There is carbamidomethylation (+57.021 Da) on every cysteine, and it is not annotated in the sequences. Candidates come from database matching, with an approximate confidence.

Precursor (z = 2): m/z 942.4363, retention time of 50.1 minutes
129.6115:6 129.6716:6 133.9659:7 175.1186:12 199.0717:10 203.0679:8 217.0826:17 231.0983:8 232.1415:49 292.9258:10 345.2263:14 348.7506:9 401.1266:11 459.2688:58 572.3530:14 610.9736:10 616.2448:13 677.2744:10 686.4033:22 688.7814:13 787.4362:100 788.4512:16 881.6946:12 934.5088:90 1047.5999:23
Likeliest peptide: DSDTESSDLFTNLNLGR - 99%
Formula: C77H122N22O33
Calculated monoisotopic mass: 1882.8545 Da
Share of listed intensity explained: 80%
From protein: Zinc finger protein 330 (ZNF330, Q9Y3S2)
Residues: 290-306
Organism: Homo sapiens
Neutral mass: 1882.858 Da
Fragment assignments: y1 = 175.12 | internal DT-H2O = 199.07 | b2 = 203.07 | internal DT = 217.08 | internal TE = 231.10 | y2 = 232.14 | y3 = 345.23 | b4-H2O = 401.13 | y4 = 459.27 | y5 = 572.35 | y6 = 686.40 | y7 = 787.44 | y8 = 934.51 | y9 = 1047.60

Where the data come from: The origin of the sample is Homo sapiens. Cleavage enzyme: trypsin. Fragment ions were generated by HCD.